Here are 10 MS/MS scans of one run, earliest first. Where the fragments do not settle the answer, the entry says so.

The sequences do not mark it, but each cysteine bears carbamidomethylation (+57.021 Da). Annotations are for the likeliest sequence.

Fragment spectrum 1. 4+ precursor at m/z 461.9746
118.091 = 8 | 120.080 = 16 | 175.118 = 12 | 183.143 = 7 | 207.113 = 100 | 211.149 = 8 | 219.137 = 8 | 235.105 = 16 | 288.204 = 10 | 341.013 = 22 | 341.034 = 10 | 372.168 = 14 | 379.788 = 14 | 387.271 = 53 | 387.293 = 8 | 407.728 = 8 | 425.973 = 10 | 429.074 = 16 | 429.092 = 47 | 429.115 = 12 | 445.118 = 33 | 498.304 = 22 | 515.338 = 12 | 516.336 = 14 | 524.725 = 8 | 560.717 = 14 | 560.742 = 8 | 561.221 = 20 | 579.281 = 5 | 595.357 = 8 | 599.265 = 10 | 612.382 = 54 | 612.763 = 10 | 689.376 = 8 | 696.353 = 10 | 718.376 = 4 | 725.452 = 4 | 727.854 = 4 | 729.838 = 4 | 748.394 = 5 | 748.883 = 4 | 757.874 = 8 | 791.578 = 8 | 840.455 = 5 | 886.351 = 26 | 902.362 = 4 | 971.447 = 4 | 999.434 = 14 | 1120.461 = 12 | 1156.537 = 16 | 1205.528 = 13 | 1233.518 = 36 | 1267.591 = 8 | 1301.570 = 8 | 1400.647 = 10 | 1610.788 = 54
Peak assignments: 175.118 y1 +R, 288.204 y2 +L, 387.271 y3 +V, 515.338 y4 +Q, 612.382 y5 +P, 725.452 y6 +L, 1301.570 y11, 1400.647 y12 +V, 1610.788 y14 +PL, 235.105 b2 +SF, 560.717 b10²⁺, 1233.518 b11 +L, 498.304 y4-NH3, 595.357 y5-NH3, 207.113 a2, 1205.528 a11, 120.080 imm F
Best candidate: SFPLVDGHNDLPQVLR with a calcium ion in place of two protons (+37.947 Da) (unlocalised)
Chance of being right: 90%
Other contenders: none

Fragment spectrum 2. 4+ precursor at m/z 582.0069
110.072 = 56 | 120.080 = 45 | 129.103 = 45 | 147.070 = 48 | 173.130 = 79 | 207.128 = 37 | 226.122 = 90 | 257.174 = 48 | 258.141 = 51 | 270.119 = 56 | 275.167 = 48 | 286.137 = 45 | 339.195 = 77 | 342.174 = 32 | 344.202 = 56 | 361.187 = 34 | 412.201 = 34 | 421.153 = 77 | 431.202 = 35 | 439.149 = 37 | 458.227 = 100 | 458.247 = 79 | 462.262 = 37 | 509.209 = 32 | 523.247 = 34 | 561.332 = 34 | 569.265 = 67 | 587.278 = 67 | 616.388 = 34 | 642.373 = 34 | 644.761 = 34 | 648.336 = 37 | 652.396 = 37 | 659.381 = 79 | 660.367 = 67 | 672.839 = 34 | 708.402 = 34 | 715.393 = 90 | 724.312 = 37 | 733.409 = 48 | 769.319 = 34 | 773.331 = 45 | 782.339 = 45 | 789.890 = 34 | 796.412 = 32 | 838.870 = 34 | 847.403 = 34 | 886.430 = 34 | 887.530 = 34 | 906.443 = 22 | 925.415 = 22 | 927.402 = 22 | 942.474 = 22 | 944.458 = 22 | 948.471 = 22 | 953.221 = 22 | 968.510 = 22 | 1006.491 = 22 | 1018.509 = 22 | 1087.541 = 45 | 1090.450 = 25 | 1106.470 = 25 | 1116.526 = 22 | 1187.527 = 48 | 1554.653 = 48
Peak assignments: 361.187 y3 +EGR, 458.227 y4 +P, 587.278 y5 +E, 886.430 y8 +DAL, 782.339 y14²⁺, 838.870 y15²⁺ +I, 439.149 b4, 1554.653 b14, 569.265 y5-H2O, 342.174 y6-NH3²⁺, 773.331 y14-H2O²⁺, 421.153 b4-H2O, 769.319 b14-NH3²⁺, 925.415 b17-H2O²⁺, 110.072 imm H
Best candidate: EHGDPLIEELNPGDALEPEGR + a calcium ion in place of two protons (+37.947 Da) (site open)
Chance of being right: 40%
Other contenders: none

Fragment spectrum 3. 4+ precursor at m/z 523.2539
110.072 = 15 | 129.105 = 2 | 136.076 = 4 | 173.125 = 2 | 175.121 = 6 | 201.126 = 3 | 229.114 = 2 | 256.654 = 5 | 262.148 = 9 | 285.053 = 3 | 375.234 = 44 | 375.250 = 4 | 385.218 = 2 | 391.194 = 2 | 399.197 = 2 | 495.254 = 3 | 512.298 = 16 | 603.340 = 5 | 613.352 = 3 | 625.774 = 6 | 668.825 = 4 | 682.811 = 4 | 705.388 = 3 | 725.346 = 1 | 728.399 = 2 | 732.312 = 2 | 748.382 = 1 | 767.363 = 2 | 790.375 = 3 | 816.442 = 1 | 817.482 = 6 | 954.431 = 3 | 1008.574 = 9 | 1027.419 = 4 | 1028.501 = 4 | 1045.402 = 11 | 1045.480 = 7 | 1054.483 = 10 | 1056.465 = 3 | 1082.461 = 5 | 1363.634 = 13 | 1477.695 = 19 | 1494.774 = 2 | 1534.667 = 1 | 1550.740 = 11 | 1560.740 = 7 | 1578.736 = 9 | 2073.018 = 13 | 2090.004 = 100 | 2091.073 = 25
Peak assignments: 175.121 y1 +R, 262.148 y2 +S, 375.234 y3 +L, 512.298 y4 +H, 256.654 y4²⁺, 613.352 y5 +T, 1008.574 y9, 391.194 b4, 1082.461 b9, 1363.634 b12 +PAL, 1477.695 b13 +N, 1578.736 b14 +T, 1560.740 b14-H2O, 1550.740 a14, 110.072 imm H, 136.076 imm Y
Best candidate: GGYILPWQEPALNTHLSR and a calcium ion in place of two protons (+37.947 Da), position not fixed by the fragments
Chance of being right: 40%
Other contenders: none

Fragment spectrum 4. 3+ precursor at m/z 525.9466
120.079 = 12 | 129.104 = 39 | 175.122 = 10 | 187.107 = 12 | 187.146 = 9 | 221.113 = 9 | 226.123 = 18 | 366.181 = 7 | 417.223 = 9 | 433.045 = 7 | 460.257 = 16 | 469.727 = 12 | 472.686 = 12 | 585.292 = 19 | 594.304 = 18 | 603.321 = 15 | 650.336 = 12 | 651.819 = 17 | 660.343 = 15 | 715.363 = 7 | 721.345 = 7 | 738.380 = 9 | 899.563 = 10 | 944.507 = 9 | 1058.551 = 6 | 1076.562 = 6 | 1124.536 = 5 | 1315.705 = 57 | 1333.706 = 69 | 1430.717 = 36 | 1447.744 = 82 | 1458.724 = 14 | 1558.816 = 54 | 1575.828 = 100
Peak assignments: none
Best candidate: unassigned

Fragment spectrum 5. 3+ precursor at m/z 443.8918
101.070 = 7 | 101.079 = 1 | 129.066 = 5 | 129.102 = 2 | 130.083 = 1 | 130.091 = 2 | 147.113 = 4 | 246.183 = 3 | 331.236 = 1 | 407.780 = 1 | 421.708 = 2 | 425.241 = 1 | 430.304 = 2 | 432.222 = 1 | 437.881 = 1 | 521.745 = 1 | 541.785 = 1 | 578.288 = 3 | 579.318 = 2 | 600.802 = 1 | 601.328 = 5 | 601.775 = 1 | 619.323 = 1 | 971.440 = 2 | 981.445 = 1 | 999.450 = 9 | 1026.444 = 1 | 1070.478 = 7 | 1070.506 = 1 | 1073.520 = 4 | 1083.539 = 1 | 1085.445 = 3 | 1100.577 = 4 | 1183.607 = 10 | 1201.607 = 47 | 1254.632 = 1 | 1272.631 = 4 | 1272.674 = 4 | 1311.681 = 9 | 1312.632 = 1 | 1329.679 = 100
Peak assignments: 147.113 y1 +K, 331.236 y3 +AL, 1100.577 y9, 1201.607 y10 +T, 1272.631 y11 +A, 129.066 b2 +GA, 999.450 b9, 1070.478 b10 +A, 129.102 y1-H2O, 1083.539 y9-NH3, 541.785 y9-H2O²⁺, 1183.607 y10-H2O, 1254.632 y11-H2O, 981.445 b9-H2O, 101.070 a2, 1329.679 prec
Best candidate: GATYNIIVEALK + a calcium ion in place of two protons (+37.947 Da) (site open)
Chance of being right: 90%
Other contenders: none

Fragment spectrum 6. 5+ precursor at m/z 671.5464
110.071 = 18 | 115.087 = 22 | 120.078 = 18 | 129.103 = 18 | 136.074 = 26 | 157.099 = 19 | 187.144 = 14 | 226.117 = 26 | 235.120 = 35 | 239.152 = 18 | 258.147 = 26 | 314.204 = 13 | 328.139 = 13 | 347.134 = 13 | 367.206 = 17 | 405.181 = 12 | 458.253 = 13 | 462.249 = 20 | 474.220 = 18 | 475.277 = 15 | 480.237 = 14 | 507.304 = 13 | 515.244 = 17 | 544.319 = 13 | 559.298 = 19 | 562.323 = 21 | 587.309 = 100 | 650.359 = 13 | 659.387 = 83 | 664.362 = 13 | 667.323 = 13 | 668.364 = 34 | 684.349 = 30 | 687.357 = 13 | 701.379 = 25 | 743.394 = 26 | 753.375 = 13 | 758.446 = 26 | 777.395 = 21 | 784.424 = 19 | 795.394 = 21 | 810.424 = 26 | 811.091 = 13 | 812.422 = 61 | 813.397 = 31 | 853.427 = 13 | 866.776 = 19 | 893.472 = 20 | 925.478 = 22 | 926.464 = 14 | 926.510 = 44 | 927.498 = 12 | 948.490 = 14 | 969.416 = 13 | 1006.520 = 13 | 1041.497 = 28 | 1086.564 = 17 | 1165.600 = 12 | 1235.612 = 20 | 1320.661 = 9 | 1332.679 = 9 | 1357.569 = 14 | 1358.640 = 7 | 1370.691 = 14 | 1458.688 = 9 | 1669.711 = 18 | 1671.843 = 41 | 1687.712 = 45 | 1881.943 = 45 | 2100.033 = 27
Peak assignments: 562.323 y5, 758.446 y7 +VP, 1881.943 y17, 1165.600 y21²⁺, 777.395 y21³⁺, 810.424 y22³⁺ +V, 474.220 b4, 587.309 b5 +L, 684.349 b6 +P, 812.422 b7 +Q, 664.362 b18³⁺, 129.103 y1-H2O, 258.147 y2-NH3, 458.253 y4-NH3, 544.319 y5-H2O, 667.323 b6-NH3, 795.394 b7-NH3, 659.387 b12-H2O²⁺, 784.424 a7, 462.249 internal-HPNL, 559.298 internal-PHPNL, 110.071 imm H
Best candidate: KTDELPQLVTLPHPNLHGPEILDVPSTVQK with a calcium ion in place of two protons (+37.947 Da) (unlocalised)
Chance of being right: 40%
Other contenders: none

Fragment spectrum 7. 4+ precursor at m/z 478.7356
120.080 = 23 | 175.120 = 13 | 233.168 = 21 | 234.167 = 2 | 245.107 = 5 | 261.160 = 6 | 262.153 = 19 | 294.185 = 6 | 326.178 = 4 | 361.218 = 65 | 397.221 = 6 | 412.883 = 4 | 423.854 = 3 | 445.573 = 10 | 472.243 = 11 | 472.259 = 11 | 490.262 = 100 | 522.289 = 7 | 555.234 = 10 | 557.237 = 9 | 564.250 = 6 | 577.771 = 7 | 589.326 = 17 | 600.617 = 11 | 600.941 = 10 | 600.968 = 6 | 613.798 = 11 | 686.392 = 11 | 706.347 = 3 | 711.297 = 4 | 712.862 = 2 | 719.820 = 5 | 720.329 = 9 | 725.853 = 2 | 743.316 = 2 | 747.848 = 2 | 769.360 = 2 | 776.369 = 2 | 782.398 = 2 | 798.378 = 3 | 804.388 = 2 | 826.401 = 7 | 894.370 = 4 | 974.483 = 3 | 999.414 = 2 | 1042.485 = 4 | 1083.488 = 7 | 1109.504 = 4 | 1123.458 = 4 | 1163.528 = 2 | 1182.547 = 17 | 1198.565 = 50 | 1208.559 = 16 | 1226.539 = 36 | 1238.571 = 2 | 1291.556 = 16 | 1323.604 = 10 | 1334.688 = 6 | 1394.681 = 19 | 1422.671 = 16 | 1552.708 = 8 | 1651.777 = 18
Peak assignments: 175.120 y1 +R, 262.153 y2 +S, 361.218 y3 +V, 490.262 y4 +E, 589.326 y5 +V, 686.392 y6 +P, 1651.777 y15, 826.401 y15²⁺, 261.160 b2 +LF, 1226.539 b11, 1323.604 b12 +P, 1422.671 b13 +V, 472.259 y4-H2O, 1109.504 b10-H2O, 1208.559 b11-H2O, 233.168 a2, 1198.565 a11, 1394.681 a13, 120.080 imm F
Best candidate: LFDSDPITVTVPVEVSR, carrying a calcium ion in place of two protons (+37.947 Da) at an undetermined site
Chance of being right: 40%
Other contenders: none

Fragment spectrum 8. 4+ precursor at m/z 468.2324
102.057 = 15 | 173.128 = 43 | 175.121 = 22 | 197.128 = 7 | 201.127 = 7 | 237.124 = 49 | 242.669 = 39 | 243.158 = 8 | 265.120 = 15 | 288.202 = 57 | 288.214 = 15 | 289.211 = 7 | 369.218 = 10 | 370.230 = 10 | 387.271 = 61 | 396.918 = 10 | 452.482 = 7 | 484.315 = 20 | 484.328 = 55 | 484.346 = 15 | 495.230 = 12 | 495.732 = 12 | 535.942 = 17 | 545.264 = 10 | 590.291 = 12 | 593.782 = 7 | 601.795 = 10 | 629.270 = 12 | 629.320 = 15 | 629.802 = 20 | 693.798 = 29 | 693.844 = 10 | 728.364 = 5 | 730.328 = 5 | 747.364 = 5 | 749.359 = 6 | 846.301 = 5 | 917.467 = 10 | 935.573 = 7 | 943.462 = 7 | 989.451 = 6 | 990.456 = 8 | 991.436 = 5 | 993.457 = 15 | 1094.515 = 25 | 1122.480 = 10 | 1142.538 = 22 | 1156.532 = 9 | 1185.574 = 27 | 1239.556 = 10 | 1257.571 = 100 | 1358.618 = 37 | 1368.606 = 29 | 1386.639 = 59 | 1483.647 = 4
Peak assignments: 175.121 y1 +R, 288.202 y2 +I, 387.271 y3 +V, 484.328 y4 +P, 242.669 y4²⁺, 265.120 b2 +TY, 1142.538 b10, 1257.571 b11 +D, 1483.647 b13 +EP, 545.264 y9-H2O²⁺, 1239.556 b11-H2O, 1368.606 b12-H2O, 237.124 a2, 197.128 internal-PV, 102.057 imm E
Best candidate: TYINSLAILDDEPVIR and a calcium ion in place of two protons (+37.947 Da), position not fixed by the fragments
Chance of being right: 40%
Other contenders: none

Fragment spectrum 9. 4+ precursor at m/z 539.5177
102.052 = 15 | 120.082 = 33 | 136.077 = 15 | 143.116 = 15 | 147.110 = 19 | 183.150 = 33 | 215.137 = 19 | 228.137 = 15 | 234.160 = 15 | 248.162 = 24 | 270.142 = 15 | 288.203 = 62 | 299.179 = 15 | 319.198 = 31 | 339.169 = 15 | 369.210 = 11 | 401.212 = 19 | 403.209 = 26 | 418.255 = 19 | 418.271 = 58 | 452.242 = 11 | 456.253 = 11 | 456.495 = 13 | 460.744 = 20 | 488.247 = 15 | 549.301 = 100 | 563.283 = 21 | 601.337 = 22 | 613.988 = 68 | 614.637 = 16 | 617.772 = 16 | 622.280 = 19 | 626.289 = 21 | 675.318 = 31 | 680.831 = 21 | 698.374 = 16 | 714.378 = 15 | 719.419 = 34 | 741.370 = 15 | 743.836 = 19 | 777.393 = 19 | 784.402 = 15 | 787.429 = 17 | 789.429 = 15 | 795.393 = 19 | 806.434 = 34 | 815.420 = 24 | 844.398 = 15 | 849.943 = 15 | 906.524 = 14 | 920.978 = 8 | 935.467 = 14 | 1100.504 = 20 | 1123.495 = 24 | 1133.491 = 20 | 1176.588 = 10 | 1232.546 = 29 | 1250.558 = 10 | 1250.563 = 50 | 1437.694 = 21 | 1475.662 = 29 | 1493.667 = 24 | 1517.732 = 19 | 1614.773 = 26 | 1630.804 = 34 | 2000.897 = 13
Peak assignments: 147.110 y1 +K, 248.162 y2 +T, 319.198 y3 +A, 418.271 y4 +V, 549.301 y5 +M, 719.419 y7 +GL, 806.434 y8 +S, 1517.732 y15, 1614.773 y16 +P, 1250.563 b12, 1493.667 b15 +VSG, 789.429 y8-NH3, 339.169 b3-H2O, 452.242 b4-H2O, 1133.491 b11-H2O, 1232.546 b12-H2O, 1475.662 b15-H2O, 215.137 a2
Best candidate: EINLAPDSSSVVVSGLMVATK and a potassium ion in place of a proton (+37.956 Da), position not fixed by the fragments
Chance of being right: 90%
Other contenders: none

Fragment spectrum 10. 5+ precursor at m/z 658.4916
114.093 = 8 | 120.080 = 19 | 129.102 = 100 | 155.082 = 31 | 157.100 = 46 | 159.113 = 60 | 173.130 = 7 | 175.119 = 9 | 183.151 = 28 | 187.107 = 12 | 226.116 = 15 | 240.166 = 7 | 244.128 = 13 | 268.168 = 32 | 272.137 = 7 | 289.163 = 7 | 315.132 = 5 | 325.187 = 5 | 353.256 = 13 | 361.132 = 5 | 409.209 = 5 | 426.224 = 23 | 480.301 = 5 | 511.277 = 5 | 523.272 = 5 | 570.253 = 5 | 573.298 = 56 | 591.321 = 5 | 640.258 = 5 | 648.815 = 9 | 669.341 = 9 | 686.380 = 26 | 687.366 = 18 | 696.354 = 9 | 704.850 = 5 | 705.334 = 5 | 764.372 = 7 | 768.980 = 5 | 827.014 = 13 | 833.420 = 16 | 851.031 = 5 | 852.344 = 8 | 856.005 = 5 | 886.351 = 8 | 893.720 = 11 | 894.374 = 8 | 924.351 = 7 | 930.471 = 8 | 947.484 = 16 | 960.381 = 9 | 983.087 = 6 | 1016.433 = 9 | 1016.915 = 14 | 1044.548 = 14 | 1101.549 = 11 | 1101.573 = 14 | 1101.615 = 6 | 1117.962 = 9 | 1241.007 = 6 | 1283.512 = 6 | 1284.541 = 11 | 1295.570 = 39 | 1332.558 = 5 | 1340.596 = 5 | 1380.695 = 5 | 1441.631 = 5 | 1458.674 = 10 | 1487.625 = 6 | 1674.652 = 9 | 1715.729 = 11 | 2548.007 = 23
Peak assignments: 175.119 y1 +R, 289.163 y2 +N, 426.224 y3 +H, 573.298 y4 +F, 686.380 y5 +L, 947.484 y7 +NF, 1044.548 y8 +P, 1101.549 y9 +G, 1458.674 y12 +NEN, 886.351 y14²⁺ +CD[Cation:Ca], 640.258 y15³⁺ +F, 1016.433 y16²⁺ +I, 768.980 y19³⁺ +ASD, 827.014 y21³⁺ +SS, 1283.512 y22²⁺ +S, 856.005 y22³⁺, 893.720 y23³⁺ +L, 157.100 b2 +GV, 244.128 b3 +S, 272.137 y2-NH3, 669.341 y5-NH3, 930.471 y7-NH3, 2548.007 y22-H2O, 226.116 b3-H2O, 325.187 b4-H2O, 129.102 a2, 155.082 internal-GP, 159.113 internal-VS-CO, 187.107 internal-VS, 268.168 internal-GPI, 120.080 imm F
Best candidate: GVSVGPILSSSASDIFCDNENGPNFLFHNR and a calcium ion in place of two protons (+37.947 Da), position not fixed by the fragments
Chance of being right: 90%
Other contenders: none

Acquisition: Organisms in this study: Pan troglodytes and Pongo pygmaeus. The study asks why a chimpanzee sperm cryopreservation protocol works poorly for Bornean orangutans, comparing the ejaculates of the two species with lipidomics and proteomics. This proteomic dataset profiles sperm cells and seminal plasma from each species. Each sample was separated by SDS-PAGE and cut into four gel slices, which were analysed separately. Ejaculates were centrifuged to separate seminal plasma from PBS-washed sperm. Proteins were run on 10% SDS-PAGE and each lane cut into 4 slices, then reduced, alkylated and digested with Lys-C/trypsin. Peptides were desalted and analysed by LC-MS/MS on an Orbitrap Fusion and searched against human SwissProt with Mascot. Sample details: material: seminal plasma. The protein sample was treated with trypsin for digestion. What were the spectra measured on? Orbitrap Fusion.